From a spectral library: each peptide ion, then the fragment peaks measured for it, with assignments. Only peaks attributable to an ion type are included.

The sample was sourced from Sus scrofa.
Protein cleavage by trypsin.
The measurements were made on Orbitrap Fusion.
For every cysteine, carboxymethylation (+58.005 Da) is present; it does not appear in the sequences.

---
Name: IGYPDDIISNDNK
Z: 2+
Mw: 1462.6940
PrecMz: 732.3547
peaks:
  - mz: 129.102
    intensity: 8
    label: "y1-H2O"
  - mz: 136.075
    intensity: 80
    label: "Y immonium"
  - mz: 171.112
    intensity: 10
    label: "b2"
  - mz: 261.156
    intensity: 12
    label: "y2"
  - mz: 328.115
    intensity: 16
    label: "int(PDD)"
  - mz: 334.176
    intensity: 9
    label: "b3"
  - mz: 441.199
    intensity: 13
    label: "int(PDDI)"
  - mz: 565.772
    intensity: 56
    label: "y10^2"
  - mz: 577.260
    intensity: 31
    label: "y5"
  - mz: 647.305
    intensity: 17
    label: "y11^2"
  - mz: 690.342
    intensity: 31
    label: "y6"
  - mz: 803.422
    intensity: 14
    label: "y7"
  - mz: 918.456
    intensity: 17
    label: "y8"
  - mz: 1033.483
    intensity: 19
    label: "y9"
  - mz: 1113.518
    intensity: 6
    label: "y10-NH3"
  - mz: 1130.533
    intensity: 100
    label: "y10"
  - mz: 1350.609
    intensity: 8
    label: "y12"
Match confidence: 0.99

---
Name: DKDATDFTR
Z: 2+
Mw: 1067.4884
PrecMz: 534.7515
peaks:
  - mz: 159.076
    intensity: 3
    label: "int(DA-CO)"
  - mz: 175.119
    intensity: 7
    label: "y1"
  - mz: 187.072
    intensity: 3
    label: "int(DA)"
  - mz: 226.119
    intensity: 30
    label: "b2-H2O"
  - mz: 227.102
    intensity: 4
    label: "b2-NH3"
  - mz: 244.130
    intensity: 16
    label: "b2"
  - mz: 276.168
    intensity: 2
    label: "y2"
  - mz: 341.147
    intensity: 8
    label: "b3-H2O"
  - mz: 359.157
    intensity: 14
    label: "b3"
  - mz: 423.236
    intensity: 19
    label: "y3"
  - mz: 430.195
    intensity: 6
    label: "b4"
  - mz: 468.726
    intensity: 6
    label: "y8-NH3^2"
  - mz: 477.239
    intensity: 26
    label: "y8^2"
  - mz: 525.749
    intensity: 20
    label: "prec-H2O^2"
  - mz: 538.263
    intensity: 13
    label: "y4"
  - mz: 639.310
    intensity: 30
    label: "y5"
  - mz: 646.265
    intensity: 3
    label: "b6"
  - mz: 710.347
    intensity: 54
    label: "y6"
  - mz: 807.363
    intensity: 4
    label: "y7-H2O"
  - mz: 808.353
    intensity: 3
    label: "y7-NH3"
  - mz: 825.373
    intensity: 100
    label: "y7"
Match confidence: 0.99